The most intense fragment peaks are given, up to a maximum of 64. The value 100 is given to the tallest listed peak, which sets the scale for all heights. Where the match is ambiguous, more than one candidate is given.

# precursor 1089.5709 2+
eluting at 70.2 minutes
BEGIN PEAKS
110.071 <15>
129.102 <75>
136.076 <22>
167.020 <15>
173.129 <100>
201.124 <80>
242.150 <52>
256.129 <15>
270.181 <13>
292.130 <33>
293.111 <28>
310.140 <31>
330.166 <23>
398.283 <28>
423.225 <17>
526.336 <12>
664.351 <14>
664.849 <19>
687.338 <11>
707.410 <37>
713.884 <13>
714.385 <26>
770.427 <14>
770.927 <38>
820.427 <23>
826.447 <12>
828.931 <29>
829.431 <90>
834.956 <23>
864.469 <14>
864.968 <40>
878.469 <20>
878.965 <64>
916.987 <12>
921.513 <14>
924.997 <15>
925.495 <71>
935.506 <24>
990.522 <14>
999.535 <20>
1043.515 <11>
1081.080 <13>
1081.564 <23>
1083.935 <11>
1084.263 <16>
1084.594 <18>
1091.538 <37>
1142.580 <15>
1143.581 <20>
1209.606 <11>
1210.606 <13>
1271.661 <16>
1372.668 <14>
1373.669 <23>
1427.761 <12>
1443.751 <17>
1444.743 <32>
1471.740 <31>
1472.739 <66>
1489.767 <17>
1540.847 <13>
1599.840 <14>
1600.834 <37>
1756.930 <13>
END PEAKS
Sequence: SLEPGTPRWANYVKGVIQY
Confidence in the match: confident
Modifications: none
Theoretical neutral mass: 2177.1269 Da
Error: +0.1 ppm
Source protein: Galactokinase (GALK1, P51570)
Peak annotations: [(136.076, "immonium Y"), (173.129, "a2"), (201.124, "b2"), (256.129, "internal PGT"), (270.181, "internal GVI"), (292.130, "y2-H2O"), (293.111, "y2-NH3"), (310.140, "y2"), (330.166, "b3"), (423.225, "y3"), (707.410, "y6"), (820.427, "b8-H2O"), (828.931, "b15++"), (878.469, "b16++"), (924.997, "y16++"), (990.522, "b18-NH3++"), (1209.606, "b11"), (1210.606, "b11 M+1"), (1372.668, "b12"), (1373.669, "b12 M+1"), (1443.751, "a13"), (1471.740, "b13"), (1599.840, "b14")]

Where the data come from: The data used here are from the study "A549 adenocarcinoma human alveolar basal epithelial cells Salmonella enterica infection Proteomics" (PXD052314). Species in the dataset: Escherichia coli and Homo sapiens. Sample conditions: strain: A549; material: cells. The peptides went into the measurement without being digested by a protease. How were the spectra acquired? On Orbitrap Exploris 480, using HCD.